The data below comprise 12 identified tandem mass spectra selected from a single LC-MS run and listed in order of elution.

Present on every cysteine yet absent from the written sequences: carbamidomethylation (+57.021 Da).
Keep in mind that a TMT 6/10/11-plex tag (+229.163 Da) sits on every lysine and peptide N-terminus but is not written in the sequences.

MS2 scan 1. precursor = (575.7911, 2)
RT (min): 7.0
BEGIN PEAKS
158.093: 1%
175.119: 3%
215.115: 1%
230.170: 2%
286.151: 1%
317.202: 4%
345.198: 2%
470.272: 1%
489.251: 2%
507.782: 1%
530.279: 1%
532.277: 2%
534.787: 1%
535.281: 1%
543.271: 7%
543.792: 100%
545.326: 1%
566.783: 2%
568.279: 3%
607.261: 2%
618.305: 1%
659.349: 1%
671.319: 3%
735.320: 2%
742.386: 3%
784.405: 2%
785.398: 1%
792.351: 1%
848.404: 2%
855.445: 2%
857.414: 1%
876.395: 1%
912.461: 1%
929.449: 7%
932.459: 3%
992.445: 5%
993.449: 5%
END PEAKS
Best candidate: DM(ox)DQIAGR - 0.90
Theoretical neutral mass: 1149.5651 Da
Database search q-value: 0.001
From protein: Small ribosomal subunit protein eS19 (CHLRE_02g106600v5, A8I403)
Taxon: Chlamydomonas reinhardtii
Precursor neutral mass: 1149.568 Da
Annotated peaks: y1-NH3 158.09; y1 175.12; y2-NH3 215.12; whole tag 230.17; y3-NH3 286.15; a1 317.20; b1 345.20; prec-CH4SO++ 543.79; prec-H2O++ 566.78; b3 607.26; y6 659.35; b4-CH4SO 671.32; b4 735.32; y7-CH4SO 742.39; b5-CH4SO 784.41; b5 848.40; b6-CH4SO 855.45; b7-CH4SO 912.46

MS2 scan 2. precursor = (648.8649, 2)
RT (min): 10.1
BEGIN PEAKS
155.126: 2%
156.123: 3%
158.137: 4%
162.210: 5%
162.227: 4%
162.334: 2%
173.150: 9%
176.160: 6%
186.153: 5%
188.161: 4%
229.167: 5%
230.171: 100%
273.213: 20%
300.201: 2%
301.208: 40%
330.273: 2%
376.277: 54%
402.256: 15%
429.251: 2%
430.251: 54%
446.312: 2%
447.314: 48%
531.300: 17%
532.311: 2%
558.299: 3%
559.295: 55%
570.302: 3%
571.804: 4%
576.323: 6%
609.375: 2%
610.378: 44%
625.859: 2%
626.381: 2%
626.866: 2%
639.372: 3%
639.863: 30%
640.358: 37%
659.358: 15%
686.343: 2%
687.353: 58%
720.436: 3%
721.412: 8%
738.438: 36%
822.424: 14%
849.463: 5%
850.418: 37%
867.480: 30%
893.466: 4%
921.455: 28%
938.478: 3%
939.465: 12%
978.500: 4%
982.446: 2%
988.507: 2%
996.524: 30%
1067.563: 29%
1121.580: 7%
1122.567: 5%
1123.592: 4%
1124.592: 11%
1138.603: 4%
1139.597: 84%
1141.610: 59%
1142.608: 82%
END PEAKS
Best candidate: AEEQYAK - 0.99
Theoretical neutral mass: 1295.7127 Da
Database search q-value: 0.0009
From protein: Adenosylhomocysteinase (CHLRE_03g204250v5, A8IXE0)
Taxon: Chlamydomonas reinhardtii
Precursor neutral mass: 1295.715 Da
Annotated peaks: whole tag 230.17; a1 273.21; b1 301.21; y1 376.28; a2 402.26; b2 430.25; y2 447.31; a3 531.30; b3 559.30; y3 610.38; prec-H2O++ 639.86; prec-NH3++ 640.36; a4 659.36; b4 687.35; y4-NH3 721.41; y4 738.44; a5 822.42; y5-H2O 849.46; b5 850.42; y5 867.48; a6 893.47; b6 921.46; y6 996.52

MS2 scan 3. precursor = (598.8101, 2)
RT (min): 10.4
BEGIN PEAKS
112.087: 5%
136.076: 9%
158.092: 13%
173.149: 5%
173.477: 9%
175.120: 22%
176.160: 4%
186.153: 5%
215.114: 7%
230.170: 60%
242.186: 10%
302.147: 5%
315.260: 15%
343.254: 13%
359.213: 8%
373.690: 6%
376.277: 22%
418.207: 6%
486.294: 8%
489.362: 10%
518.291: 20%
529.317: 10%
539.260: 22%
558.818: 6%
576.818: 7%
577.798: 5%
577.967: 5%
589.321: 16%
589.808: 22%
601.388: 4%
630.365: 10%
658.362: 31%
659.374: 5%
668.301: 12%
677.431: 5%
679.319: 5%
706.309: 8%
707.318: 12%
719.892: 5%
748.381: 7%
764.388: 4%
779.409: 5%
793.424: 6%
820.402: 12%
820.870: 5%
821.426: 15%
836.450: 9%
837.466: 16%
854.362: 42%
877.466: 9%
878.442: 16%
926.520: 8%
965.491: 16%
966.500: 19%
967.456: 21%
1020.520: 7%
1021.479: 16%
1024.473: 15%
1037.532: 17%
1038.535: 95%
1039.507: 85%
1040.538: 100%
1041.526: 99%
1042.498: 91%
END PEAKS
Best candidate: IGEEYGSGR - 0.99
Theoretical neutral mass: 1195.6036 Da
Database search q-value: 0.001
From protein: Tryptophan--tRNA ligase, cytoplasmic (CHLRE_12g522350v5, A8J5U1)
Taxon: Chlamydomonas reinhardtii
Precursor neutral mass: 1195.606 Da
Annotated peaks: imm. R-NH3 112.09; imm. Y 136.08; y1-NH3 158.09; y1 175.12; y2-NH3 215.11; whole tag 230.17; y3-NH3 302.15; a1 315.26; b1 343.25; b3 529.32; y5 539.26; prec-H2O++ 589.81; a4 630.37; b4 658.36; y6 668.30; b5 821.43; y8 854.36; b6 878.44; b7 965.49

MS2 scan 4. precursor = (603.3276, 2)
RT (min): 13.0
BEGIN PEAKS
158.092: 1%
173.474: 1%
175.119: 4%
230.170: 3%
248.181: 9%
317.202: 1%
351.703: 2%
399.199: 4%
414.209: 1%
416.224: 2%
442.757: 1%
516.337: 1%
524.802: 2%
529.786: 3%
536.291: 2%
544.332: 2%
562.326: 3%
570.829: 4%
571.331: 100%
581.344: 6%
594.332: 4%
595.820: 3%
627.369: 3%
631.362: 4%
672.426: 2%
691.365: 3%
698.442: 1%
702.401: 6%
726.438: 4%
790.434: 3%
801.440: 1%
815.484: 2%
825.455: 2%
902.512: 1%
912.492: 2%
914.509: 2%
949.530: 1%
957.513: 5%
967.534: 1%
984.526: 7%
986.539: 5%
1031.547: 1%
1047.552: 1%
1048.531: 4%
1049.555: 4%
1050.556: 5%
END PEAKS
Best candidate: SGGLM(ox)VPGSR - 0.90
Theoretical neutral mass: 1204.6437 Da
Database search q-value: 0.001
From protein: G8 domain-containing protein (CHLRE_06g279700v5, A0A2K3DPJ3)
Taxon: Chlamydomonas reinhardtii
Precursor neutral mass: 1204.641 Da
Annotated peaks: y1-NH3 158.09; y1 175.12; whole tag 230.17; b1 317.20; y4-NH3 399.20; y4 416.22; a4 516.34; b4 544.33; prec-CH4SO++ 571.33; b5-CH4SO 627.37; b5 691.37; b6-CH4SO 726.44; b6 790.43; y9-CH4SO 825.46; b9 1031.55

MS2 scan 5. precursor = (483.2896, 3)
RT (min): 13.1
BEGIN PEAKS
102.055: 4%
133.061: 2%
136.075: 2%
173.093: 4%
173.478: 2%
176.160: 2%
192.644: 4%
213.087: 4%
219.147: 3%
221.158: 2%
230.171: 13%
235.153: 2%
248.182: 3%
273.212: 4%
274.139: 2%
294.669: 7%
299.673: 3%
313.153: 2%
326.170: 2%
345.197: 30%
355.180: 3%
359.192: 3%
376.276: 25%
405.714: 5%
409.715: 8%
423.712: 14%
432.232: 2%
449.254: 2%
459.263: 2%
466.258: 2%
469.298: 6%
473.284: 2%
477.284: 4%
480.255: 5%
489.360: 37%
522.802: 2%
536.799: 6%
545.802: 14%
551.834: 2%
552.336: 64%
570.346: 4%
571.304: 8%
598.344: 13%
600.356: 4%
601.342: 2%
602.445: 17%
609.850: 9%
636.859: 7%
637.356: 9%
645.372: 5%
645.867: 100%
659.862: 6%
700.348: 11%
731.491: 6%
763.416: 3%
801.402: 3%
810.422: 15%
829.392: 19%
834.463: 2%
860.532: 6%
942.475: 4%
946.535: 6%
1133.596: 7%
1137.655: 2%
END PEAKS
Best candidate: DSREEILK - 0.99
Theoretical neutral mass: 1446.8448 Da
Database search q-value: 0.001
From protein: Caltractin (P05434)
Taxon: Chlamydomonas reinhardtii
Precursor neutral mass: 1446.847 Da
Annotated peaks: imm. E 102.06; whole tag 230.17; b3++ 294.67; b1 345.20; b4++ 359.19; y1 376.28; b5++ 423.71; b2 432.23; prec-H2O+++ 477.28; b6++ 480.26; y2 489.36; b7++ 536.80; y7++ 552.34; b3-NH3 571.30; y3 602.45; b4-NH3 700.35; y4 731.49; b5-NH3 829.39; y5 860.53; b6-NH3 942.48

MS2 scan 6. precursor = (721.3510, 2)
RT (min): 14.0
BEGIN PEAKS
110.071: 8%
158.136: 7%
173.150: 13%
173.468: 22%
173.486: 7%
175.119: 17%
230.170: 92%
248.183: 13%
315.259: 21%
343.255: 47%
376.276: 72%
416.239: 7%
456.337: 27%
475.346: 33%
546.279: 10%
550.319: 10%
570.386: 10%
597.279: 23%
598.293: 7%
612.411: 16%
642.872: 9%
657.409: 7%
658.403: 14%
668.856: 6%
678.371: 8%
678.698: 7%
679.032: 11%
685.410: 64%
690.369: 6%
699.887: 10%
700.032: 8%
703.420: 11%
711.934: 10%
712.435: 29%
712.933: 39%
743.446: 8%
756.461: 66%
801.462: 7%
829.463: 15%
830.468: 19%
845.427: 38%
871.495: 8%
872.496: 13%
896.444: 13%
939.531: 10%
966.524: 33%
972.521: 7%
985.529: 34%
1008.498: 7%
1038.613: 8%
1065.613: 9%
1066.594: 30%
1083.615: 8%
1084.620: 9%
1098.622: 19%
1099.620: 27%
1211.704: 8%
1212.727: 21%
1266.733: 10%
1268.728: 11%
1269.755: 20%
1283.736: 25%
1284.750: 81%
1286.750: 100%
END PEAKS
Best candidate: NSDAIDYCVR - 0.90
Theoretical neutral mass: 1440.6870 Da
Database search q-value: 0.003
From protein: Pherophorin domain-containing protein (CHLRE_09g389050v5, A0A2K3DDN3)
Taxon: Chlamydomonas reinhardtii
Precursor neutral mass: 1440.687 Da
Annotated peaks: y1 175.12; whole tag 230.17; b3 546.28; y4 597.28; b6 845.43; y7 896.44; b7 1008.50

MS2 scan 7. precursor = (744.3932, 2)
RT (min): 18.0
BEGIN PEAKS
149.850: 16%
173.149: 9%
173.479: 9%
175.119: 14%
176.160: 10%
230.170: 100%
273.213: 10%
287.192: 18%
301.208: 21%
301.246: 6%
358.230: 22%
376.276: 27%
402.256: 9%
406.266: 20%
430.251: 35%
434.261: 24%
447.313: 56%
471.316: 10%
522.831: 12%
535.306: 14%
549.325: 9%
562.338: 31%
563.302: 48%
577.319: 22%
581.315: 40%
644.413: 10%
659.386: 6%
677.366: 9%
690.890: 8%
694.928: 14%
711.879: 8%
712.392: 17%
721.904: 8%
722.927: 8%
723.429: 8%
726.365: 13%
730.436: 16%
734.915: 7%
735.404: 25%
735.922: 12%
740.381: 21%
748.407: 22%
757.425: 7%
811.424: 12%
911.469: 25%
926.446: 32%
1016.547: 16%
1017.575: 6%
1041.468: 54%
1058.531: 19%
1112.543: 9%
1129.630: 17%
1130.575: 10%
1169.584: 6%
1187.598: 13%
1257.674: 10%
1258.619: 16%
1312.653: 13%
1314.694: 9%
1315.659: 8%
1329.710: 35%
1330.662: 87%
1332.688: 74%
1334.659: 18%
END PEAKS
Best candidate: AEFYADDAK - 0.99
Theoretical neutral mass: 1486.7710 Da
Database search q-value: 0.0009
Precursor neutral mass: 1486.772 Da
Annotated peaks: whole tag 230.17; a1 273.21; b1 301.21; y1 376.28; a2 402.26; b2 430.25; y2 447.31; a3 549.33; y3 562.34; b3 577.32; y4 677.37; a4 712.39; b4 740.38; y5 748.41; b5 811.42; y6 911.47; b6 926.45; b7 1041.47; y7 1058.53

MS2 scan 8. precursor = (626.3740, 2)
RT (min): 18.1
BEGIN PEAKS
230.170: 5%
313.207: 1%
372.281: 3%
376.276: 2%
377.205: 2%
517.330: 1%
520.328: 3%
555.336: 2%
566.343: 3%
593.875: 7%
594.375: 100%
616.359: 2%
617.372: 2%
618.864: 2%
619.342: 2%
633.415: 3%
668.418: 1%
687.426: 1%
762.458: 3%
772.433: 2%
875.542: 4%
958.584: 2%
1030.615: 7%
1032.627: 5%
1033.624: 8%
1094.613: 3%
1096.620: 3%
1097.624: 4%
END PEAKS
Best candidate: M(ox)IELGSK - 0.90
Theoretical neutral mass: 1250.7310 Da
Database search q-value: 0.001
From protein: C2 domain-containing protein (CHLRE_03g170150v5, A0A2K3DX01)
Taxon: Chlamydomonas reinhardtii
Precursor neutral mass: 1250.733 Da
Annotated peaks: whole tag 230.17; y1 376.28; b1 377.21; y3 520.33; b3-CH4SO 555.34; prec-CH4SO++ 594.38; prec-H2O++ 617.37; y4 633.42; b4-CH4SO 668.42; y5 762.46; y6 875.54

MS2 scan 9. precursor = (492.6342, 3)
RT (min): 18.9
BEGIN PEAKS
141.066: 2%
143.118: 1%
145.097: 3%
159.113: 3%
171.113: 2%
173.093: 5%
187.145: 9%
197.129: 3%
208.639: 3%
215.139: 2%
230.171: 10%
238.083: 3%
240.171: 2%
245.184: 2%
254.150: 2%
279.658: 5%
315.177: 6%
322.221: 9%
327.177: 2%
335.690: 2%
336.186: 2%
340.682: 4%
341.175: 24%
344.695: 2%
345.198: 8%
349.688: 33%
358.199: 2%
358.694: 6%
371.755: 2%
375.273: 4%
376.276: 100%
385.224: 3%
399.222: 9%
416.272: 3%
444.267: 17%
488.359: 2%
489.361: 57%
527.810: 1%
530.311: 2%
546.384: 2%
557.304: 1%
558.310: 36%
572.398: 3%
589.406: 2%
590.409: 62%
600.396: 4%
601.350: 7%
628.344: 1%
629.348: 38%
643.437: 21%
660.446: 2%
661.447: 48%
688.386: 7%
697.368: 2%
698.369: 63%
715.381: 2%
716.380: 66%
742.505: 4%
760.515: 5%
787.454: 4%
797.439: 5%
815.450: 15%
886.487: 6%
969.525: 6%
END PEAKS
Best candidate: DVNASVATIK - 0.99
Theoretical neutral mass: 1474.8761 Da
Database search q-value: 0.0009
Precursor neutral mass: 1474.881 Da
Annotated peaks: internal VA-CO 143.12; internal AT-CO 145.10; internal VA 171.11; internal AT 173.09; internal TI-CO 187.15; internal TI-H2O 197.13; internal TI 215.14; whole tag 230.17; y2++ 245.18; y4-H2O++ 322.22; b1 345.20; y5-H2O++ 371.76; y1 376.28; a2 416.27; b2 444.27; y2 489.36; a3 530.31; b3 558.31; y3-H2O 572.40; y3 590.41; a4 601.35; b4 629.35; y4-H2O 643.44; y4 661.45; a5 688.39; b5-H2O 698.37; b5 716.38; y5-H2O 742.51; y5 760.52; a6 787.45; b6-H2O 797.44; b6 815.45; b7 886.49; b8-H2O 969.53

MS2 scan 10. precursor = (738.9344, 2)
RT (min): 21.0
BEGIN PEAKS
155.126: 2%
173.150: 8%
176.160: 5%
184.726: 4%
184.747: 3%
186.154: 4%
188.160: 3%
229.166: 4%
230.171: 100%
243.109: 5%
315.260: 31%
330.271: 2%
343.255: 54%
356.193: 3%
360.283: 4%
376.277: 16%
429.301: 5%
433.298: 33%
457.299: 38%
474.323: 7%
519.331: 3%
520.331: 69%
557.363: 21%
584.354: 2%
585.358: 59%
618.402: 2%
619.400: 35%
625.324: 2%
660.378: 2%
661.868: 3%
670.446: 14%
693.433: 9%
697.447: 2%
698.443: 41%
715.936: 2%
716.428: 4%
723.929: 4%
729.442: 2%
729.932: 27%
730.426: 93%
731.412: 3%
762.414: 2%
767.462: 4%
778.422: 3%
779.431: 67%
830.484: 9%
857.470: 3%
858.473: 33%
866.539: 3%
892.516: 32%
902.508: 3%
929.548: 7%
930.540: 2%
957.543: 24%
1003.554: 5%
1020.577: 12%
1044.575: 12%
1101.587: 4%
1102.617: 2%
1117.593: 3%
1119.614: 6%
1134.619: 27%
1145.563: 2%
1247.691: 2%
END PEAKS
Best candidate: LNQLCVSGK - 0.99
Theoretical neutral mass: 1475.8536 Da
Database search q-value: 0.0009
From protein: Pherophorin-C3 protein (CHLRE_06g278162v5, Q3HTK4)
Taxon: Chlamydomonas reinhardtii
Precursor neutral mass: 1475.854 Da
Annotated peaks: whole tag 230.17; internal NQ 243.11; a1 315.26; b1 343.26; internal NQL 356.19; y1 376.28; a2 429.30; y2 433.30; b2 457.30; y3 520.33; a3 557.36; b3 585.36; y4 619.40; a4 670.45; b4 698.44; prec-H2O++ 729.93; prec-NH3++ 730.43; y5 779.43; a5 830.48; b5 858.47; y6 892.52; a6 929.55; b6 957.54; y7-NH3 1003.55; y7 1020.58; b7 1044.58; b8 1101.59; y8-NH3 1117.59; y8 1134.62

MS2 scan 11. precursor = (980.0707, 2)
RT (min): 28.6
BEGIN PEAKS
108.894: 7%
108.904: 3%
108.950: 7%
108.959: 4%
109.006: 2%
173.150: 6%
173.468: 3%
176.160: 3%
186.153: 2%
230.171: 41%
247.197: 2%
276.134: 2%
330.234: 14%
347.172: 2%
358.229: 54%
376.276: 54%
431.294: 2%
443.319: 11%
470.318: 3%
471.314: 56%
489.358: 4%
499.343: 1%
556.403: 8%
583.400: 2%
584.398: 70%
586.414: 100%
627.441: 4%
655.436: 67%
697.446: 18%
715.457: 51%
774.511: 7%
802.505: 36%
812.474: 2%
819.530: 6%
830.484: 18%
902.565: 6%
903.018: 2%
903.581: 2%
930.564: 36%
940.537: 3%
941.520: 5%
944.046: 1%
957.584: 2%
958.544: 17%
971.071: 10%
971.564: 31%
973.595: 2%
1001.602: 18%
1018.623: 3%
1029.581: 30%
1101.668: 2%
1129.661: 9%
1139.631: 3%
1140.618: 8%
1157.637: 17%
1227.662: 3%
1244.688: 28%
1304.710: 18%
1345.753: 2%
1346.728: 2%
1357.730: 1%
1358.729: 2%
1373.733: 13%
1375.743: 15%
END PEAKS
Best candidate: QLLAFQAQDEPIK - 0.99
Theoretical neutral mass: 1958.1243 Da
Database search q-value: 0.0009
From protein: Ion transport domain-containing protein (CHLRE_10g434600v5, A0A2K3DA34)
Taxon: Chlamydomonas reinhardtii
Precursor neutral mass: 1958.127 Da
Annotated peaks: whole tag 230.17; internal FQ 276.13; a1 330.23; internal AFQ 347.17; b1 358.23; y1 376.28; a2 443.32; b2 471.31; y2 489.36; a3 556.40; b3 584.40; y3 586.41; a4 627.44; b4 655.44; y4-H2O 697.45; y4 715.46; a5 774.51; b5 802.51; y5-H2O 812.47; y5 830.48; a6 902.57; b6 930.56; y6-H2O 940.54; y6-NH3 941.52; y6 958.54; prec-H2O++ 971.07; prec-NH3++ 971.56; b7 1001.60; y7 1029.58; a8 1101.67; b8 1129.66; y8-H2O 1139.63; y8-NH3 1140.62; y8 1157.64; b9-NH3 1227.66; b9 1244.69; y9 1304.71; y10-H2O 1357.73; y10-NH3 1358.73; b10 1373.73; y10 1375.74

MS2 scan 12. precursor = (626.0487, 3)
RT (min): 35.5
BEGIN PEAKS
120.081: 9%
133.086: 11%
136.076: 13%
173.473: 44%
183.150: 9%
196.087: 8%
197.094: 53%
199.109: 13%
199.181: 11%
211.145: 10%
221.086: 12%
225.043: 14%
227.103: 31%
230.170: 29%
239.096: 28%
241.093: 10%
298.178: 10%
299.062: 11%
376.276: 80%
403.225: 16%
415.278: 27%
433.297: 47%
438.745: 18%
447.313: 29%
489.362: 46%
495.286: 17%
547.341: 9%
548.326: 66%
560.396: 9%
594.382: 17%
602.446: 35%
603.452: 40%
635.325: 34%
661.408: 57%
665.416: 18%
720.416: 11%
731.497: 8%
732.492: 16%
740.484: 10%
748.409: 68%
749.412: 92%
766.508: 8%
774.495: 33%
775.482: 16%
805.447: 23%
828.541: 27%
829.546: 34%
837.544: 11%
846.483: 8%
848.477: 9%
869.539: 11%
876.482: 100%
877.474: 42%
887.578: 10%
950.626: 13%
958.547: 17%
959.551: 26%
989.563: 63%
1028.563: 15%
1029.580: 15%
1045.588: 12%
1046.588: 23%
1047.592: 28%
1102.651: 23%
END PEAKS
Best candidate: AFVSGGGALLLLDGK - 0.99
Theoretical neutral mass: 1875.1235 Da
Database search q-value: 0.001
From protein: Hydroxyproline-rich cell wall protein (CHLRE_16g693601v5, A0A2K3CSD6)
Taxon: Chlamydomonas reinhardtii
Precursor neutral mass: 1875.124 Da
Annotated peaks: imm. F 120.08; whole tag 230.17; y1 376.28; y2 433.30; b3 547.34; y3 548.33; y4 661.41; b6 748.41; y5 774.50; b7 805.45; b8 876.48; y6 887.58; b9 989.56; b10 1102.65
Likely also present: FEELPLSPELLK [z=3] - y2 489.36; y3 602.45; b3 635.33; y5 828.54; b6 958.55

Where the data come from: The origin of the sample is Chlamydomonas reinhardtii. Conditions of this sample: material: extracellular vesicles from culture medium. Proteins were subjected to digestion with trypsin. Instrument and fragmentation method: Orbitrap Fusion, HCD.